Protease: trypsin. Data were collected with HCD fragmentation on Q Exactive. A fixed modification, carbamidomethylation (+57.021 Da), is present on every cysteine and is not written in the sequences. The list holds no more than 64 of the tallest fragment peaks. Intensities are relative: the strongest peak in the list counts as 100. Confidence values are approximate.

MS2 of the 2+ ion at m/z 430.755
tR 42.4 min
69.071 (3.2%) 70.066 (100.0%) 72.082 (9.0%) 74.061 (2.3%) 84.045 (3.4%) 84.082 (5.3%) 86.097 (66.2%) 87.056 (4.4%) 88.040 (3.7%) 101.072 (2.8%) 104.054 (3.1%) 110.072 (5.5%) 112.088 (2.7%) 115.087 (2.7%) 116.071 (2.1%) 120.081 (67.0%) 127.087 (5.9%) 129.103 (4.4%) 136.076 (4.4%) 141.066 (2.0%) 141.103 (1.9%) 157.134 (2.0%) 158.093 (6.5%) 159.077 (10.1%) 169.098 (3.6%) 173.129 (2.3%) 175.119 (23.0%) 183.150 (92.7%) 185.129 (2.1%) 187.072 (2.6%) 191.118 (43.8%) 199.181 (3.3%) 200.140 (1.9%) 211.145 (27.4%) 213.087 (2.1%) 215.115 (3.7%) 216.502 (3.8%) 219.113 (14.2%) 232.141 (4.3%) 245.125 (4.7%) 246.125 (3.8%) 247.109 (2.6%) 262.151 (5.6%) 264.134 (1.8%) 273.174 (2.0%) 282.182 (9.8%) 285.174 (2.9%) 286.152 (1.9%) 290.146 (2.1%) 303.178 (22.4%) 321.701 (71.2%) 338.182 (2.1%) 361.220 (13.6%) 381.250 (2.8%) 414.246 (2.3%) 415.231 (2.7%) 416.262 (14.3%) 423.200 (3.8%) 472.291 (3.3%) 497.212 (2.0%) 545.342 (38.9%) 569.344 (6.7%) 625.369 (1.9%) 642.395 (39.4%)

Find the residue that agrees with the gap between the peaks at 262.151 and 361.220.
Gap 99.069: valine (V), residue mass 99.068.

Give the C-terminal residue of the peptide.
The residue is arginine (R).

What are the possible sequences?
  FAPIAVSR (very high, 98%)

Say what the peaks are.
- 70.066: imm. P
- 183.150: PI-CO internal
- 321.701: y6++
- 120.081: imm. F
- 86.097: imm. L/I
- 191.118: a2
- 642.395: y6
- 545.342: y5
- 211.145: PI internal
- 175.119: y1
- 219.113: b2
- 361.220: y3
- 282.182: API internal
- 72.082: imm. V
- 158.093: y1-NH3
- 262.151: y2
- 245.125: y2-NH3
- 169.098: AP internal
- 381.250: PIAV internal
- 415.231: y4-NH3
- 112.088: imm. R-NH3
- 414.246: y4-H2O
- 185.129: IA internal
- 273.174: y5++
- 157.134: IA-CO internal
- 625.369: y6-NH3
- 141.103: AP-CO internal

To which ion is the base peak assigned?
The peak at m/z 70.066 belongs to imm. P, i.e. the immonium ion of proline.

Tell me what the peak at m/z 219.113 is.
What appears at m/z 219.113 is b2, namely the first 2 residues (FA), charge 1+.

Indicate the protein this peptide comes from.
Coenzyme F420 hydrogenase subunit alpha (frcA, A0A2L1C9N8), residues 54 to 61 (shared; other genes: 6).

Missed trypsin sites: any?
No missed cleavages.